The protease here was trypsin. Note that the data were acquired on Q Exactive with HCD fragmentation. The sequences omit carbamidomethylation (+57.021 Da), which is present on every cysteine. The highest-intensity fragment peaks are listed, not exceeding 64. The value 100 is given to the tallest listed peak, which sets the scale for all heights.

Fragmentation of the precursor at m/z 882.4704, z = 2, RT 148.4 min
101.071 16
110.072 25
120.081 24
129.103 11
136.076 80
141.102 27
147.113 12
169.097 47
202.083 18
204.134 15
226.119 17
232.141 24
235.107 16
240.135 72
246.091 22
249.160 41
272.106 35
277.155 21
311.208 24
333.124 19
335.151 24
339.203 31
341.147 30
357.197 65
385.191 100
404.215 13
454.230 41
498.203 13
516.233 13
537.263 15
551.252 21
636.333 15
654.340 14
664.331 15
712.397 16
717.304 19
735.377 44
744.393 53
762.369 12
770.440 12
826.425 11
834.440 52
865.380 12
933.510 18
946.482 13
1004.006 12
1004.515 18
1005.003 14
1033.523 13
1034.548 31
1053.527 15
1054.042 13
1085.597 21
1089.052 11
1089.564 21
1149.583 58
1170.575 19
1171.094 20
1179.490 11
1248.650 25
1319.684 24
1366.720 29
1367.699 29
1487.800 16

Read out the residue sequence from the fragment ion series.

Precursor m/z 882.4704, charge 2+, neutral mass 1762.926 Da.

y ladder, read from the C-terminal end, beginning with water plus a proton (19.018):
y1 147.113: +128.095 = K
y2 204.134: +57.021 = G
y4 404.215: +200.081 = a gap consistent with A + E
y5 551.252: +147.037 = M(+15.99)
y6 664.331: +113.079 = L/I
y7 735.377: +71.046 = A
y8 834.440: +99.063 = V
y9 933.510: +99.070 = V
y10 1034.548: +101.038 = T
y11 1149.583: +115.035 = D
y12 1248.650: +99.067 = V
y13 1319.684: +71.034 = A
Between the last y ion and the whole peptide (MH+): 444.25 = unidentified residues

What the steps support is [gap 444.25]AVDTVVALM[Oxidation][gap 200.081]GK; they leave the rest open. Mass does not tell L from I, so L stands for either.

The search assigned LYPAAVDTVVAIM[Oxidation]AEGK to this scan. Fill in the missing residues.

- LYPA: calculated 444.237, observed 444.25
- AE: calculated 200.080, observed 200.081
The whole peptide comes to 1762.918 Da, against 1762.926 measured.

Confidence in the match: 99%
Peak identities:
ion	m/z
y1	147.113
y2	204.134
y4	404.215
y5	551.252
y6	664.331
y7	735.377
y8	834.440
y9	933.510
y10	1034.548
y11	1149.583
y12	1248.650
y13	1319.684
y15^2	744.393
b2	277.155
y1-H2O	129.103
y8-CH4SO	770.440
y15-CH4SO^2	712.397
a2	249.160
int PAA	240.135
int PAAV	339.203
int PAAVD	454.230
Y immonium	136.076